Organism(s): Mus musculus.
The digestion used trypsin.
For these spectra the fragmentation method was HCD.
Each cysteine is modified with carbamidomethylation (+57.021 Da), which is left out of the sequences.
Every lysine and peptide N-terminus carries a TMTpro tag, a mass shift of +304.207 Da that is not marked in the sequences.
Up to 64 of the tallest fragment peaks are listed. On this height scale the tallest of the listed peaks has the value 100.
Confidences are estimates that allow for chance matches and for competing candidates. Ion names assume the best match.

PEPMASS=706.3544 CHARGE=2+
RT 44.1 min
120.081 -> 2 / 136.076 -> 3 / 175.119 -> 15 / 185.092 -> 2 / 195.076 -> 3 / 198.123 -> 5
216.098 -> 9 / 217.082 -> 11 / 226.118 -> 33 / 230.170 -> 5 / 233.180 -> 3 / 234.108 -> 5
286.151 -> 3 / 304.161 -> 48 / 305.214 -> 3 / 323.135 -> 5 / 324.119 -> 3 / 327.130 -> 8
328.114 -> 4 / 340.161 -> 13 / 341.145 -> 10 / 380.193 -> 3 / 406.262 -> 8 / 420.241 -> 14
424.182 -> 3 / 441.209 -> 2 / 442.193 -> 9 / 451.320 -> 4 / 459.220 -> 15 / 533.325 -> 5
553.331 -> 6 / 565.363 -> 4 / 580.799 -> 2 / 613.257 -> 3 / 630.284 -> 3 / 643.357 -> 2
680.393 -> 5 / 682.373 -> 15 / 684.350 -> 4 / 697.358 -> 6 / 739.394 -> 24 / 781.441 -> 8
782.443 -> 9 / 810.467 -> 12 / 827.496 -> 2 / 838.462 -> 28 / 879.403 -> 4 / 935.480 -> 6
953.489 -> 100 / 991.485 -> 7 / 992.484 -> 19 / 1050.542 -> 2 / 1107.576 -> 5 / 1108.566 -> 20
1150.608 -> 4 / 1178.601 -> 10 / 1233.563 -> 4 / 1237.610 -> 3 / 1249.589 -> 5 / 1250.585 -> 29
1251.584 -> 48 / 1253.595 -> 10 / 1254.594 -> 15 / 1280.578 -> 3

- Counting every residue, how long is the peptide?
  10 residues in total.

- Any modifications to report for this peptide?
  No modifications to list.

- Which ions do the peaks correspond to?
  b6 = 953.489, b5 = 838.462, b4 = 739.394, y4 = 459.220, b3 = 682.373, int(PQN) = 340.161, a5 = 810.467, y2-NH3 = 217.082, b8 = 1178.601, int(DPQ) = 341.145, y2-H2O = 216.098, y4-NH3 = 442.193, b1 = 406.262, b6-H2O = 935.480, b2 = 553.331, y2 = 234.108, a8 = 1150.608, tag ion = 305.214, b7 = 1050.542, y4-H2O = 441.209, immonium F = 120.081

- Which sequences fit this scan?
  * TFEGVDPQNT (confidence 99%)

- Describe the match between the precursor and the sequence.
  Using the theoretical m/z of 706.3549, one obtains an error of -0.6 ppm.

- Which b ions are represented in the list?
  b1, b2, b3, b4, b5, b6, b7 and b8.